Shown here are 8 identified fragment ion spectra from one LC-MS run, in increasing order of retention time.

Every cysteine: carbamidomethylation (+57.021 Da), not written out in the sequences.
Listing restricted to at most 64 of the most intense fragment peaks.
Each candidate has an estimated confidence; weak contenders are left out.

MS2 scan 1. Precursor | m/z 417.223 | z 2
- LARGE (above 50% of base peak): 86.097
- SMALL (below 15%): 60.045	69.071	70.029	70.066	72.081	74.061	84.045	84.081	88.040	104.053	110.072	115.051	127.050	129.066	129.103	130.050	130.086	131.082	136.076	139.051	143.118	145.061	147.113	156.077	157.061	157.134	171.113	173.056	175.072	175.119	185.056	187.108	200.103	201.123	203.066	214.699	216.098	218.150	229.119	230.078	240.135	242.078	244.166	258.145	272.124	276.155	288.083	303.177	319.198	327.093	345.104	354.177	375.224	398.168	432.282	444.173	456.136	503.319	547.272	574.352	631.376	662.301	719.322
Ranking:
1. DSGAAITAK, 99%
Fragment annotation:
86.097 → L/I immonium
147.113 → y(1)
175.072 → a(2)
129.103 → y(1)-18
84.081 → K-17 immonium
319.198 → y(3)
130.086 → y(1)-17
185.056 → b(2)-18
88.040 → a(1)
242.078 → b(3)-18
218.150 → y(2)
200.103 → internal-GAA
503.319 → y(5)
60.045 → S immonium
203.066 → b(2)
145.061 → internal-SG
631.376 → y(7)
432.282 → y(4)
574.352 → y(6)
127.050 → internal-SG-18
129.066 → internal-GA
201.123 → y(2)-17
216.098 → internal-SGA
74.061 → T immonium
Probably mixed in: IGDGDVEK [z=2] - b(2) 171.113, y(2) 276.155, y(3) 375.224, y(5) 547.272, y(6) 662.301, y(7) 719.322

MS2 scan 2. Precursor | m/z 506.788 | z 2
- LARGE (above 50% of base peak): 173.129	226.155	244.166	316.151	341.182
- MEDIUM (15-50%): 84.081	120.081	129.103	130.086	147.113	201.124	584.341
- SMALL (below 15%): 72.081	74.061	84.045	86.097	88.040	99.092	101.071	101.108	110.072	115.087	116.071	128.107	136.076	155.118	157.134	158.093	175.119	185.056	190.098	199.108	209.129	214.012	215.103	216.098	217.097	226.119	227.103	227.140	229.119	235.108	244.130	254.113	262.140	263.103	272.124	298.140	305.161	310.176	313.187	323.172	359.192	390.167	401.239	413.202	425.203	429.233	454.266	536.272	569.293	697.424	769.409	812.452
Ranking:
1. TVDIPKDPK, 99%
Fragment annotation:
244.166 → y(2)
173.129 → a(2)
341.182 → y(3)-18
316.151 → b(3)
226.155 → y(2)-18
129.103 → y(1)-18
147.113 → y(1)
201.124 → b(2)
84.081 → K-17 immonium
584.341 → y(5)
130.086 → y(1)-17
86.097 → L/I immonium
74.061 → a(1)
101.108 → K immonium
454.266 → internal-DIPK
72.081 → V immonium
401.239 → a(4)
769.409 → b(7)
88.040 → D immonium
359.192 → y(3)
244.130 → internal-KD
812.452 → y(7)
227.140 → y(2)-17
298.140 → b(3)-18
697.424 → y(6)
215.103 → internal-VD
429.233 → b(4)
229.119 → internal-DI

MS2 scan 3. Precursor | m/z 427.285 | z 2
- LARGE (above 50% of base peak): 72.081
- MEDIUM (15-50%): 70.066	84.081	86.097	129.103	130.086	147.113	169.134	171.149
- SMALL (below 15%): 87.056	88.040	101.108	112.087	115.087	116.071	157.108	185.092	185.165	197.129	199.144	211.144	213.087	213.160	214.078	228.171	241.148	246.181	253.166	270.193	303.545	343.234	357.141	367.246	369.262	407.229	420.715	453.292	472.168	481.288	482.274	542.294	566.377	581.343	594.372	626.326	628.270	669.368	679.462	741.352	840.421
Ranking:
1. RPINLLK, 85%
Fragment annotation:
70.066 → P immonium
147.113 → y(1)
84.081 → K-17 immonium
86.097 → L/I immonium
130.086 → y(1)-17
129.103 → y(1)-18
481.288 → b(4)
566.377 → a(5)
594.372 → b(5)
112.087 → R-17 immonium
367.246 → b(3)
453.292 → a(4)
241.148 → b(4)^2
101.108 → K immonium
87.056 → N immonium

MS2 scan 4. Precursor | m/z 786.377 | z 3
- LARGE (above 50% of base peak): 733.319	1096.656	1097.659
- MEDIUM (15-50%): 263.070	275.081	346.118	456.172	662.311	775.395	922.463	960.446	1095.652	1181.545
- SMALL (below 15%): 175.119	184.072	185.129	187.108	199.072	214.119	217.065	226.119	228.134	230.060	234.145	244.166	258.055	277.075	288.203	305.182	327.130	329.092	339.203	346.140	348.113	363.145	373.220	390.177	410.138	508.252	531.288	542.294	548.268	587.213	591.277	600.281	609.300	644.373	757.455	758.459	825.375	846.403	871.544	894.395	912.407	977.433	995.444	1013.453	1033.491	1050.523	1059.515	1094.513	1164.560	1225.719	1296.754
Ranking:
1. LAADHTSESTVSVVNLPNDEMK, 99%
Fragment annotation:
733.319 → y(6)
1181.545 → b(12)-18
960.446 → y(8)
456.172 → internal-PNDE
1059.515 → y(9)
995.444 → b(10)-18
825.375 → b(8)
846.403 → y(7)
327.130 → internal-PND
912.407 → b(9)
591.277 → b(12)-18^2
1013.453 → b(10)
894.395 → b(9)-18
609.300 → b(6)
587.213 → internal-PNDEM
185.129 → b(2)
1094.513 → b(11)-18
508.252 → b(5)
600.281 → b(12)^2
Probably mixed in: CNAQPQLIIGTPTR [z=2] - y(1) 175.119, b(2) 275.081, b(3) 346.118, y(3) 373.220, y(5) 531.288, y(6) 644.373, y(7) 757.455, y(10) 1095.652

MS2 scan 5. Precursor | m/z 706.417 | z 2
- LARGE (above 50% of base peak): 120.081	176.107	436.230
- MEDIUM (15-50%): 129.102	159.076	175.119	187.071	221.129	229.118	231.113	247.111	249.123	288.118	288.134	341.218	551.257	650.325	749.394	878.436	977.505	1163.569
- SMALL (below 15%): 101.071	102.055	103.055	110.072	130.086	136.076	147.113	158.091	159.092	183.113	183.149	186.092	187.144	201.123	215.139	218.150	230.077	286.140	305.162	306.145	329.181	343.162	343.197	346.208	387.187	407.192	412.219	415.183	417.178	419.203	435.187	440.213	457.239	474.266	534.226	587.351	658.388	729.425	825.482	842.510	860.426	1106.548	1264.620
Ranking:
1. KVDNLLAAIQQAK, 90%
Fragment annotation:
129.102 → y(1)-18
201.123 → y(2)-17
147.113 → y(1)
729.425 → y(7)
130.086 → y(1)-17
842.510 → y(8)
218.150 → y(2)
101.071 → Q immonium
457.239 → b(4)
825.482 → b(8)
440.213 → b(4)-17
343.197 → b(3)
329.181 → y(3)-17
346.208 → y(3)
474.266 → y(4)
658.388 → y(6)
587.351 → y(5)
Probably mixed in: FTGEVEVVDGGFR [z=2] - y(1) 175.119, b(2) 249.123, b(3) 306.145, b(4) 435.187, y(4) 436.230, y(5) 551.257, y(6) 650.325, y(7) 749.394, y(8) 878.436, y(9) 977.505, y(10) 1106.548, y(11) 1163.569, y(12) 1264.620

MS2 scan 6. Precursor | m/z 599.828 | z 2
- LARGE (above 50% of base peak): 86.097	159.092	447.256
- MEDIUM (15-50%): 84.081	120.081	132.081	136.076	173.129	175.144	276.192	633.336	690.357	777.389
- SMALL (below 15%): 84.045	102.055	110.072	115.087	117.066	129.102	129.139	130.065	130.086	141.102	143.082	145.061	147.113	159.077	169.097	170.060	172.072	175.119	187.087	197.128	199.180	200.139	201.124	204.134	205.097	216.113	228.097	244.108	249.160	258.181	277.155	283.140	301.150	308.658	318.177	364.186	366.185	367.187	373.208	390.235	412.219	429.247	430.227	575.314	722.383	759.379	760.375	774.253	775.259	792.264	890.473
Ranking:
1. SIYLFGTVNGK, 99%
Fragment annotation:
86.097 → L/I immonium
136.076 → Y immonium
173.129 → a(2)
84.081 → K-17 immonium
120.081 → F immonium
201.124 → b(2)
318.177 → y(3)
130.086 → y(1)-17
204.134 → y(2)
722.383 → y(7)
575.314 → y(6)
129.102 → y(1)-18
301.150 → y(3)-17
364.186 → b(3)
147.113 → y(1)

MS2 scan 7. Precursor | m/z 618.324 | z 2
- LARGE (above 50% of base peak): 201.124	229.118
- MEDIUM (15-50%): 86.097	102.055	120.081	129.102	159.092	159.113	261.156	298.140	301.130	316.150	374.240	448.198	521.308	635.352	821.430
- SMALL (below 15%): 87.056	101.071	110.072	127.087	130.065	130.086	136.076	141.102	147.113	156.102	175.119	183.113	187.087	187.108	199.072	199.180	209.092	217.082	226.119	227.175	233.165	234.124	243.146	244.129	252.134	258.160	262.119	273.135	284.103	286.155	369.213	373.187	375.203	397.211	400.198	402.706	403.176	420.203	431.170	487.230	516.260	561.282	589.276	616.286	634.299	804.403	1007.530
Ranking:
1. VESVWNFINK, 99%
Fragment annotation:
201.124 → a(2)
229.118 → b(2)
301.130 → internal-WN
261.156 → y(2)
298.140 → b(3)-18
159.092 → W immonium
448.198 → internal-WNF
102.055 → E immonium
86.097 → L/I immonium
129.102 → y(1)-18
159.113 → internal-SV-28
821.430 → y(6)
120.081 → F immonium
316.150 → b(3)
374.240 → y(3)
521.308 → y(4)
635.352 → y(5)
147.113 → y(1)
262.119 → internal-NF
244.129 → y(2)-17
375.203 → internal-NFI
487.230 → internal-SVWN
234.124 → internal-NF-28
199.072 → internal-ES-18
1007.530 → y(8)
130.086 → y(1)-17
286.155 → internal-VW
400.198 → internal-VWN
373.187 → internal-SVW
217.082 → internal-ES
187.108 → internal-SV
243.146 → y(2)-18
804.403 → y(6)-17
273.135 → internal-WN-28
258.160 → internal-VW-28
87.056 → N immonium
561.282 → internal-WNFI
402.706 → y(6)-17^2
397.211 → b(4)-18

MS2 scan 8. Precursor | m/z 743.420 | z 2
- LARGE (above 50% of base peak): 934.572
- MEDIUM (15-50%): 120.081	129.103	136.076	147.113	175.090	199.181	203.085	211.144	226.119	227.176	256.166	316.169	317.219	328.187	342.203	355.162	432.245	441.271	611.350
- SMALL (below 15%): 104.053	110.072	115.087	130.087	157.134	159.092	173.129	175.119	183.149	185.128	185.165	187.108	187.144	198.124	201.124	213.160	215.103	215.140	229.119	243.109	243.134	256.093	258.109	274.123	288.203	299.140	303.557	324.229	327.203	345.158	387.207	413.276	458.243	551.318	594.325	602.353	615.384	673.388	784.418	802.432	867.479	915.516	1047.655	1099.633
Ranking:
1. MALAAILEAGLDGIK, 99%
Fragment annotation:
203.085 → b(2)
432.245 → y(4)
317.219 → y(3)
316.169 → b(3)
129.103 → y(1)-18
256.166 → internal-ALA
147.113 → y(1)
175.090 → a(2)
915.516 → y(9)
673.388 → y(7)
327.203 → internal-ALAA
802.432 → y(8)
602.353 → y(6)
104.053 → M immonium
258.109 → internal-EAG
130.087 → y(1)-17
458.243 → b(5)
387.207 → b(4)
784.418 → y(8)-18
1099.633 → y(11)

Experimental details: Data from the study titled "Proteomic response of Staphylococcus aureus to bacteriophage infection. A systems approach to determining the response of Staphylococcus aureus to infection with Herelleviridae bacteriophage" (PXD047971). The sample was obtained from Staphylococcus aureus. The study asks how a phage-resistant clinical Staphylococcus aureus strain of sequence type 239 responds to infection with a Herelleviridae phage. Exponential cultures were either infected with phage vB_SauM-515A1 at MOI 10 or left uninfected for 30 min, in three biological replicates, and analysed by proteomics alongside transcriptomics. Sample details: strain: SA191REV (sequence type 239); material: cells; medium: LB. Protein digestion was performed with trypsin. Measured on Q Exactive HF.